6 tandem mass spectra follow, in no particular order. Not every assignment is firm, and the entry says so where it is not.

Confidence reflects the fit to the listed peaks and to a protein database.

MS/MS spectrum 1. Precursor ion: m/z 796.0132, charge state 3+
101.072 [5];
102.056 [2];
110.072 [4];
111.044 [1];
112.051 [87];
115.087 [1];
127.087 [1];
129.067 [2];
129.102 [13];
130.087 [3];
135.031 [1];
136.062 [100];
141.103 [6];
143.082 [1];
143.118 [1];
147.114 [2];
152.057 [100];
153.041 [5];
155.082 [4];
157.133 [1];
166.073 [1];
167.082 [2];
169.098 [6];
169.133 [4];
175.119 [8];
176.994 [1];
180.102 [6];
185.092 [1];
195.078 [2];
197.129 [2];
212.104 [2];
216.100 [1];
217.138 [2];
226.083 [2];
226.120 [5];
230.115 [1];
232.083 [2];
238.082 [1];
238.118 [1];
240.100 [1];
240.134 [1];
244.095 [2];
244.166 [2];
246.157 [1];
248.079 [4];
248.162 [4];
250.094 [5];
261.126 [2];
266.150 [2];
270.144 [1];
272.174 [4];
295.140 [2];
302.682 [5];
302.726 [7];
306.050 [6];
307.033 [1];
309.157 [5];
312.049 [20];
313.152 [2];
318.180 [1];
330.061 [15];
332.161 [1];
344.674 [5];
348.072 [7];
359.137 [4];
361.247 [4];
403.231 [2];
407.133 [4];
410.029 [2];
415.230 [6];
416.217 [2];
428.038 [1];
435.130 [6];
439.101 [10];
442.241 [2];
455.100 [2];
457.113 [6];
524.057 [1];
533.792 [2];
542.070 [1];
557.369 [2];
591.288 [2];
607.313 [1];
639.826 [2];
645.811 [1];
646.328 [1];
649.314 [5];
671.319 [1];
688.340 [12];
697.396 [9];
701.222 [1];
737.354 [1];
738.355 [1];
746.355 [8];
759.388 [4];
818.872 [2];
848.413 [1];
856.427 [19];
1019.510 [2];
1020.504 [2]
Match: APGSSPDHGPAPS(+79.97)QYPAPGSQSGR at M+1
Match confidence: 60%
Could also be: APGSS(+79.97)PDHGPAPSQYPAPGSQSGR at M+1, 15%; APGSSPDHGPAPSQY(+79.97)PAPGSQSGR at M+1, 10%; something unlisted, 15%
Peaks accounted for, taking the likeliest candidate: 101.072 [Imm-Q] | 110.072 [Imm-H] | 141.103 [a2+] | 169.098 [b2+] | 175.119 [y1+] | 226.120 [b3+] | 295.140 [b4-H2O+] | 313.152 [b4+] | 344.674 [y7++] | 591.288 [y6+] | 671.319 [y7-NH3+] | 688.340 [y7+] | 856.427 [y9+]

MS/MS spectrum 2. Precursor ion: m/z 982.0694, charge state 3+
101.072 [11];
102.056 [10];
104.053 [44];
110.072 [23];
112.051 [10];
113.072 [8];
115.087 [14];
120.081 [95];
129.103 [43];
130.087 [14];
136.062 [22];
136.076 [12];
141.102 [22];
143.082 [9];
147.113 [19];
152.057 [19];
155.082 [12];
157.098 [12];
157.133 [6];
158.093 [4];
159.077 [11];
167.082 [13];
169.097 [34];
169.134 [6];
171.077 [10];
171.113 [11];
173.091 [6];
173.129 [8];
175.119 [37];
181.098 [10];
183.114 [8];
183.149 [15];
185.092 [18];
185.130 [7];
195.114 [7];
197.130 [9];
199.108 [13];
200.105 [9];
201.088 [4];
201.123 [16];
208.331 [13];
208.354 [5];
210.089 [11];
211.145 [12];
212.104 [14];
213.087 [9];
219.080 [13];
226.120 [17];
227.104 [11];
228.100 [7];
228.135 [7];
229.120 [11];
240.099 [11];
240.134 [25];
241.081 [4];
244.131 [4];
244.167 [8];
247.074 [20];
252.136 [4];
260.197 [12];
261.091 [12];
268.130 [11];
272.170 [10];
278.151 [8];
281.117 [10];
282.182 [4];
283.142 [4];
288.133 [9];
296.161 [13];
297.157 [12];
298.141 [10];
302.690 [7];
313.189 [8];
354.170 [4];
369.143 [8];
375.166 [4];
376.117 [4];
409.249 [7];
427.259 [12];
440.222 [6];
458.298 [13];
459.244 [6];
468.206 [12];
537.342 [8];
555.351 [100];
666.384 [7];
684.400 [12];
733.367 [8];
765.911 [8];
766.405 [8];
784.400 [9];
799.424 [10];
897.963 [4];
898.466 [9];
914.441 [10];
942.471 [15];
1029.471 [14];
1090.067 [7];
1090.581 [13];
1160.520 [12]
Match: ASSFADKLT(+79.97)SGMMDMEMDDDEPPTLK at M+2
Match confidence: 35%
Could also be: ASSFADKLTS(+79.97)GMMDMEMDDDEPPTLK at M+2, 30%; ASS(+79.97)FADKLTSGMMDMEMDDDEPPTLK at M+2, 25%; something unlisted, 10%
Peaks accounted for, taking the likeliest candidate: 102.056 [Imm-E] | 104.053 [Imm-M] | 120.081 [Imm-F] | 129.103 [y1-H2O+] | 130.087 [y1-NH3+] | 147.113 [y1+] | 159.077 [b2+] | 228.100 [b3-H2O+] | 260.197 [y2+] | 278.151 [internal PPT-H2O] | 296.161 [internal PPT] | 354.170 [b7++] | 375.166 [b4-H2O+] | 376.117 [internal DME] | 458.298 [y4+] | 537.342 [y5-H2O+] | 555.351 [y5+] | 666.384 [y6-H2O+] | 684.400 [y6+] | 799.424 [y7+] | 914.441 [y8+] | 1029.471 [y9+] | 1160.520 [y10+]

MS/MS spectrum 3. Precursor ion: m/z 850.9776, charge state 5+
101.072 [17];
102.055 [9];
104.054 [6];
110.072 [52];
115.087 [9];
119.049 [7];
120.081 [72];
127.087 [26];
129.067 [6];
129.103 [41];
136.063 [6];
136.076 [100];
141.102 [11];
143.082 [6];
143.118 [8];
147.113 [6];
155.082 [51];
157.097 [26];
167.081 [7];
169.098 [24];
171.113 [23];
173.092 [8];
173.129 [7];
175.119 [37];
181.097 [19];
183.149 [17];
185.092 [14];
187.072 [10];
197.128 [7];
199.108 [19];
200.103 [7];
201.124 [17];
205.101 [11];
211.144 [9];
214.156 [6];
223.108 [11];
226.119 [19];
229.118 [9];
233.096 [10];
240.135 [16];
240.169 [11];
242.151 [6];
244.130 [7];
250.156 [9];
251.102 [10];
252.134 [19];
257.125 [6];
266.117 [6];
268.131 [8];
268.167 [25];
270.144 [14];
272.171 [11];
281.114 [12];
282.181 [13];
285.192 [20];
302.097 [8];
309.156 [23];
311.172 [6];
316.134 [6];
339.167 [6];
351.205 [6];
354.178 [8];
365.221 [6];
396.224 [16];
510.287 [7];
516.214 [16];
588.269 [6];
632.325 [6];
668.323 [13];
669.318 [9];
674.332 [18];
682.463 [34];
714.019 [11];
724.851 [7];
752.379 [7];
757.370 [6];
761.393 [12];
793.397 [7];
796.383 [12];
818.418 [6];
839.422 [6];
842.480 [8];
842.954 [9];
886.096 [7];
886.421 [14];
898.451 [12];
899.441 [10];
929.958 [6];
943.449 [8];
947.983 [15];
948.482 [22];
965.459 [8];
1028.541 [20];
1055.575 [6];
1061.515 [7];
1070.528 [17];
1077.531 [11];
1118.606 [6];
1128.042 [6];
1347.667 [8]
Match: GVSYS(+79.97)PTSLGEDAYSPTAMDPIASHWTPSHQHSNSLGQR at M+2
Match confidence: 30%
Could also be: GVSYSPTSLGEDAYS(+79.97)PTAMDPIASHWTPSHQHSNSLGQR at M+2, 15%; GVSYSPTSLGEDAY(+79.97)SPTAMDPIASHWTPSHQHSNSLGQR at M+2, 15%; GVSYSPTS(+79.97)LGEDAYSPTAMDPIASHWTPSHQHSNSLGQR at M+2, 10%; something unlisted, 30%
Peaks accounted for, taking the likeliest candidate: 101.072 [Imm-Q] | 102.055 [Imm-E] | 104.054 [Imm-M] | 110.072 [Imm-H] | 129.103 [a2+] | 136.076 [Imm-Y] | 157.097 [b2+] | 175.119 [y1+] | 226.119 [b3-H2O+] | 244.130 [b3+] | 252.134 [internal PTA-H2O] | 270.144 [internal PTA] | 282.181 [internal PIA] | 302.097 [internal GED] | 516.214 [internal PTAMD] | 674.332 [y12++] | 714.019 [y19+++] | 724.851 [y13++] | 761.393 [y7+] | 886.421 [y15++] | 898.451 [y8+] | 965.459 [y17++] | 1061.515 [y19-H2O++] | 1070.528 [y19++] | 1128.042 [y20++] | 1347.667 [y12+]

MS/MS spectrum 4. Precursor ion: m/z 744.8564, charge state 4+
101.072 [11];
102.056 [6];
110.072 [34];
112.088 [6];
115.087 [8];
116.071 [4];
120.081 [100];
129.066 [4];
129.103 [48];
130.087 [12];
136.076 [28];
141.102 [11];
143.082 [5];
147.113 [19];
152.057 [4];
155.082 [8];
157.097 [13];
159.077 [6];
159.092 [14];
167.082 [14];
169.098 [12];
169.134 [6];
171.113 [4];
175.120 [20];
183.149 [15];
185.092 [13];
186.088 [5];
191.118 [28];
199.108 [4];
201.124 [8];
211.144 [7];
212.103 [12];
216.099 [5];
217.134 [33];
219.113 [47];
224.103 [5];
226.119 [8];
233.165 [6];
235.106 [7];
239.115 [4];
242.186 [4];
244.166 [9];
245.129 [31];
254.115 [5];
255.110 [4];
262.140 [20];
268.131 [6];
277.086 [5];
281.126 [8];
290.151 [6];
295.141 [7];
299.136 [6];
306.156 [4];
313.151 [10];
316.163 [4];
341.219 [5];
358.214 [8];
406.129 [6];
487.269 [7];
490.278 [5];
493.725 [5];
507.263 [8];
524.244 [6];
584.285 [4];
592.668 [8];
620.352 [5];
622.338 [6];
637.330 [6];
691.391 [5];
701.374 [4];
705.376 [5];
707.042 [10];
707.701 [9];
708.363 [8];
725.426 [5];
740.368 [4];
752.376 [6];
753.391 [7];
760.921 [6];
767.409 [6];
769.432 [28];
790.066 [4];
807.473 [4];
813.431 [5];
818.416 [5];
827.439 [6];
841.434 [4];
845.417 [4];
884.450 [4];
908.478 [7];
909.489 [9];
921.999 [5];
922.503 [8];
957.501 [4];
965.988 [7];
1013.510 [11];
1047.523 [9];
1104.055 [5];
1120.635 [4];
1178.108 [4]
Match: GGPSQPFLYDYDPVRYS(+79.97)LDDRLPPK at M+1
Match confidence: 90%
Peaks accounted for: 101.072 [Imm-Q] | 112.088 [Imm-R-NH3] | 120.081 [Imm-F] | 129.103 [y1-H2O+] | 130.087 [y1-NH3+] | 136.076 [Imm-Y] | 147.113 [y1+] | 171.113 [y3++] | 212.103 [b3+] | 244.166 [y2+] | 281.126 [b4-H2O+] | 295.141 [internal PSQ-H2O] | 299.136 [b4+] | 313.151 [internal PSQ] | 341.219 [y3+] | 358.214 [internal PFL] | 524.244 [b6+] | 584.285 [y14+++] | 725.426 [y6+] | 769.432 [y13-H3PO4++] | 818.416 [y13++] | 908.478 [y15-H3PO4++] | 965.988 [y16-H3PO4++] | 1047.523 [y17-H3PO4++] | 1104.055 [y18-H3PO4++]

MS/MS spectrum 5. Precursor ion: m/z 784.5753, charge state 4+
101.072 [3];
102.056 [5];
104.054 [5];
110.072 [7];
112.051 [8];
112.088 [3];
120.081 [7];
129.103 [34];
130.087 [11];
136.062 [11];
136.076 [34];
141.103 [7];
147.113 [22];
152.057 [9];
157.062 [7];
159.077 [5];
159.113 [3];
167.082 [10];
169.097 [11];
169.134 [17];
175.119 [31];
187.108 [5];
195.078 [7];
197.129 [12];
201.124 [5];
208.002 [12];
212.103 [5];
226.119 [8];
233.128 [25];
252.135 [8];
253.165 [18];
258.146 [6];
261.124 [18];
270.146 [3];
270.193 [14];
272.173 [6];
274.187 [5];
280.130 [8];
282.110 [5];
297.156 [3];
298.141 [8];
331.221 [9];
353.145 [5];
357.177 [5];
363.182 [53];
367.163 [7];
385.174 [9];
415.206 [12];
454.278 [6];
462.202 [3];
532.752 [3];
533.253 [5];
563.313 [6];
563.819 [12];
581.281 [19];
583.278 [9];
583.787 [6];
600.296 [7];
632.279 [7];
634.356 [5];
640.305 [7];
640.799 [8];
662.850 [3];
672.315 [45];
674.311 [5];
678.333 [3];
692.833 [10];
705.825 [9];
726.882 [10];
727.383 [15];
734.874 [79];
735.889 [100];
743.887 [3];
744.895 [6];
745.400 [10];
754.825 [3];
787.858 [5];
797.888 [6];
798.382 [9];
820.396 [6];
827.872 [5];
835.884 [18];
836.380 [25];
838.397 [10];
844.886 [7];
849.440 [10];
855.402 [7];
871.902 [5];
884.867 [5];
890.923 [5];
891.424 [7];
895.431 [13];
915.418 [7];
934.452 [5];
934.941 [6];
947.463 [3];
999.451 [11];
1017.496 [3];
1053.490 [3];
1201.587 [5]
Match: GGSGRPS(+79.97)PPNGYSAPYMNGGGRPS(+79.97)PPDGMR at M+2
Match confidence: 80%
Could also be: something unlisted, 20%
Peaks accounted for: 104.054 [Imm-M] | 112.088 [Imm-R-NH3] | 136.076 [Imm-Y] | 175.119 [y1+] | 363.182 [y3+] | 367.163 [internal PPDG] | 415.206 [b5+] | 581.281 [b7-H3PO4+] | 583.278 [y12-H3PO4++] | 632.279 [y12++] | 640.305 [y13-H3PO4++] | 672.315 [y6+] | 678.333 [b8-H3PO4+] | 705.825 [y14-H3PO4++] | 754.825 [y14++] | 835.884 [y16-H3PO4++] | 836.380 [y16-H3PO4++ 13C] | 838.397 [y8-H3PO4+] | 884.867 [y16++] | 915.418 [b19-H3PO4++]

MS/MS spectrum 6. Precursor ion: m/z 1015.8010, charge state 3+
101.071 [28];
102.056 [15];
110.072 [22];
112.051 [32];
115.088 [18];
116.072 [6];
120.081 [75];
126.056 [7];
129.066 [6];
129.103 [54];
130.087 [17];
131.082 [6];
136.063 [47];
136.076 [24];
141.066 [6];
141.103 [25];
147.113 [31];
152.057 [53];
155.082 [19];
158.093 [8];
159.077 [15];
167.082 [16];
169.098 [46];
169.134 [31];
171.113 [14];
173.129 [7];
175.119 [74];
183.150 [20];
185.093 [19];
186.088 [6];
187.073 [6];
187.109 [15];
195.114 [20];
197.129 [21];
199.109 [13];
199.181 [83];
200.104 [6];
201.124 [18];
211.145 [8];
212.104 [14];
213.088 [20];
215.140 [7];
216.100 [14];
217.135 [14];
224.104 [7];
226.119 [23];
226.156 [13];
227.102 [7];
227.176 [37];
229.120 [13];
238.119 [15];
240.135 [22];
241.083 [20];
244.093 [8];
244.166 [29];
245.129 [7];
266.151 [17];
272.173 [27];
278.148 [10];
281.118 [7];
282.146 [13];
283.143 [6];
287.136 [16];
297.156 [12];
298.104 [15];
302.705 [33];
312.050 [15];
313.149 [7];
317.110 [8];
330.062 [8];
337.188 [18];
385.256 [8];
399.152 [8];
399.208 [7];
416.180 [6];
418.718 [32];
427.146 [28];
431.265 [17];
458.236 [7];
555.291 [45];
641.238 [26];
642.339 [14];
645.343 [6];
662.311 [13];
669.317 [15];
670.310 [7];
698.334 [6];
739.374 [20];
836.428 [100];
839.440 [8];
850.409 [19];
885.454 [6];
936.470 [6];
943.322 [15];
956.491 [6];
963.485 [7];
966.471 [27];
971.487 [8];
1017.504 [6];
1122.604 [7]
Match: DSNVGT(+79.97)IIIDSPAVDQGPFSDPPSPPADR at M+1
Match confidence: 45%
Could also be: DSNVGTIIIDSPAVDQGPFS(+79.97)DPPSPPADR at M+1, 35%; DSNVGTIIIDS(+79.97)PAVDQGPFSDPPSPPADR at M+1, 10%
Peaks accounted for, taking the likeliest candidate: 101.071 [Imm-Q] | 120.081 [Imm-F] | 158.093 [y1-NH3+] | 175.119 [y1+] | 266.151 [internal PPA] | 278.148 [y5++] | 282.146 [internal PPS] | 283.143 [internal QGP] | 313.149 [y6-NH3++] | 317.110 [b3+] | 399.152 [b4-NH3+] | 416.180 [b4+] | 418.718 [y8++] | 458.236 [y4+] | 555.291 [y5+] | 669.317 [b7-H3PO4+] | 739.374 [y7+] | 836.428 [y8+]

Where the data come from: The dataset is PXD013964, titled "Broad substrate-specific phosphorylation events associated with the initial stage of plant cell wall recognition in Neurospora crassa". Organism of origin: Neurospora crassa. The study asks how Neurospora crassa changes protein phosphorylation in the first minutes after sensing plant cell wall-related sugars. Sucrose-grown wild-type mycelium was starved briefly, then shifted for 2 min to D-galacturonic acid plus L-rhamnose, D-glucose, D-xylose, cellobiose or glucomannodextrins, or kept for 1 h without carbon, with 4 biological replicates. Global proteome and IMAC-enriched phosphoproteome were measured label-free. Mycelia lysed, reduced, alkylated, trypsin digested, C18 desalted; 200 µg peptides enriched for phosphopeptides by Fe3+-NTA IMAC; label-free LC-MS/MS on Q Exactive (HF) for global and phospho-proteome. Protein cleavage by trypsin.